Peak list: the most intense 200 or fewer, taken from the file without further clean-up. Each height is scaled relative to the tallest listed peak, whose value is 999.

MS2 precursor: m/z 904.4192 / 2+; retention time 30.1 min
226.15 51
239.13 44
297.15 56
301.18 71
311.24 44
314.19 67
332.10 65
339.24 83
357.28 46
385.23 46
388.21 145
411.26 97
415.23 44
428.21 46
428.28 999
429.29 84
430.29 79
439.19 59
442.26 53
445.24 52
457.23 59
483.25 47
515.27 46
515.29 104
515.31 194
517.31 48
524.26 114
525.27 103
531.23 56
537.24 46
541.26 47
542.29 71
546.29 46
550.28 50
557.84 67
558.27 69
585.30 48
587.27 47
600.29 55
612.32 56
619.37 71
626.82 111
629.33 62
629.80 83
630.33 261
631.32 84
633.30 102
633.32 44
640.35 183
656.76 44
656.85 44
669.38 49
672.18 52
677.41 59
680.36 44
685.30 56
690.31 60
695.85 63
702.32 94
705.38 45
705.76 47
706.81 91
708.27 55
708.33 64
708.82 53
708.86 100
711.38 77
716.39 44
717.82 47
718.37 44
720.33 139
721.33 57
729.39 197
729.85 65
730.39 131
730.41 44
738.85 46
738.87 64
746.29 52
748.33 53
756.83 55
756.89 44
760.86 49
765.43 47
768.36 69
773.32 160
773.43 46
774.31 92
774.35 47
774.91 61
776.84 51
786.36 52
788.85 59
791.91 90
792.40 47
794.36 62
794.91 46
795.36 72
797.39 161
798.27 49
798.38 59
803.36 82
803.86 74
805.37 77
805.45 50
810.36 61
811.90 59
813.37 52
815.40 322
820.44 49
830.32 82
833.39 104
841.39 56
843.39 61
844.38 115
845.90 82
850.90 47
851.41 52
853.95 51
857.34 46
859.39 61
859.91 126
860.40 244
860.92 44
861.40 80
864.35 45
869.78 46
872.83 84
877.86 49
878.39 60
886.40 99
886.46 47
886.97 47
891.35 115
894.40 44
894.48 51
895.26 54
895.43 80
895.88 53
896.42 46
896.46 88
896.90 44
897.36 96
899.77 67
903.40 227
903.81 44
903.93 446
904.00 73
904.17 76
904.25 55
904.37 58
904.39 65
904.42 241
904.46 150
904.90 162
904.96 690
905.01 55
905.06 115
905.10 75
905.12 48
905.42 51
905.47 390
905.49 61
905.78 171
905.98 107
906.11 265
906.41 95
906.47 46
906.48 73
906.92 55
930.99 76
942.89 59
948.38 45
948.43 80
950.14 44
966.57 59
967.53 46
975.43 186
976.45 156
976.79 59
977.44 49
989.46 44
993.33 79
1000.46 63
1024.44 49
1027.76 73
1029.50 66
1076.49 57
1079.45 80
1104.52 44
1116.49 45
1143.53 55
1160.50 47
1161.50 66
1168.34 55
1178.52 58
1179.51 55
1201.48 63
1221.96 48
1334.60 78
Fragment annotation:
428.28 → y_4
515.31 → y_5 +S
630.33 → y_6 +D
729.39 → y_7 +V
860.40 → y_8 +M
975.43 → y_9 +D
301.18 → b_3 +SNV
388.21 → b_4 +S
633.30 → b_7 +STG
720.33 → b_8 +S
833.39 → b_9 +I
948.43 → b_10 +D
1079.45 → b_11 +M
1178.52 → b_12 +V
314.19 → y_3-NH3
411.26 → y_4-NH3
612.32 → y_6-H2O
711.38 → y_7-H2O
457.23 → b_5-H2O
558.27 → b_6-H2O
702.32 → b_8-H2O
815.40 → b_9-H2O
1160.50 → b_12-H2O
1161.50 → b_12-NH3
895.43 → precursor-H2O 2+
429.29 → y_4 isotope
631.32 → y_6 isotope
721.33 → b_8 isotope
Peptide: SNVSSTGSIDMVDSPQLA
Assignment confidence: secure
PTMs: none
Error: -3.7 ppm
Explained intensity: 24%
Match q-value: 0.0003
Protein: Microtubule-associated protein tau (MAPT, P10636)
Position in protein: 726-743
Species: Homo sapiens
Neutral mass: 1806.824 Da
Cleavage: one end was not made by the enzyme

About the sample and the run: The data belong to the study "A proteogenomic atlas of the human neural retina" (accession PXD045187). The biological source of the sample is Homo sapiens. Sample conditions: material: neural retina; clinical group: healthy (no visual impairment). The proteins had been digested by chymotrypsin. The peptides were measured on timsTOF Pro 2. MS2 resolution: low (0.5 m/z tolerance).